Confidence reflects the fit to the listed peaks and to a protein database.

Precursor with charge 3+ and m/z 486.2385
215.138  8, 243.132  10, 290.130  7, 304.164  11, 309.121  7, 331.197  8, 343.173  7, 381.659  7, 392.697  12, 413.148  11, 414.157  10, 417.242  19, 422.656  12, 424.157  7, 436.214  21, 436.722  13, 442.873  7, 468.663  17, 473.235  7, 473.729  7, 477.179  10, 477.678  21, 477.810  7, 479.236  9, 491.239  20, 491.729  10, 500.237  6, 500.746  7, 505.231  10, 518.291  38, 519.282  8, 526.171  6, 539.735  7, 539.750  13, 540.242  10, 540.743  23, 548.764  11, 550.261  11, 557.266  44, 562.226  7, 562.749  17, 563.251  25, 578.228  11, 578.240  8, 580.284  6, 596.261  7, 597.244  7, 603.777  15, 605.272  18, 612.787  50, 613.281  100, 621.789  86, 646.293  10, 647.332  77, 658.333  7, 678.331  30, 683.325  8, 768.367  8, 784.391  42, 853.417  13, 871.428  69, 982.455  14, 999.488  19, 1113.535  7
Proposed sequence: TLENQSHETLER
P(correct): 99%
Molecular formula: C59H97N19O24; Monoisotopic mass: 1455.6954 Da; Mass error: -1.2 ppm; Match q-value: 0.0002; Organism: Homo sapiens; Observed mass: 1455.694 Da; Residues whose order the peaks leave open: E11-R12
Peak annotations: 304.164 = y2, 417.242 = y3, 518.291 = y4, 647.332 = y5, 784.391 = y6, 392.697 = y6(2+), 871.428 = y7, 436.214 = y7(2+), 999.488 = y8, 500.237 = y8(2+), 1113.535 = y9, 557.266 = y9(2+), 621.789 = y10(2+), 678.331 = y11(2+), 215.138 = b2, 853.417 = y7-H2O, 982.455 = y8-NH3, 491.239 = y8-H2O(2+), 491.729 = y8-NH3(2+), 548.764 = y9-NH3(2+), 612.787 = y10-H2O(2+), 613.281 = y10-NH3(2+), 243.132 = LE internal

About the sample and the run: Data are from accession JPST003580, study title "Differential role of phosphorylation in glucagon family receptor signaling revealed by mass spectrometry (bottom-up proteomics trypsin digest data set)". The sample material stems from Homo sapiens. Experimental condition: strain: FreeStyle 293-F; material: cells; treatment: glucagon (1-29); dose: 1 µM; time: 10 min. Enzyme used for proteolysis: trypsin.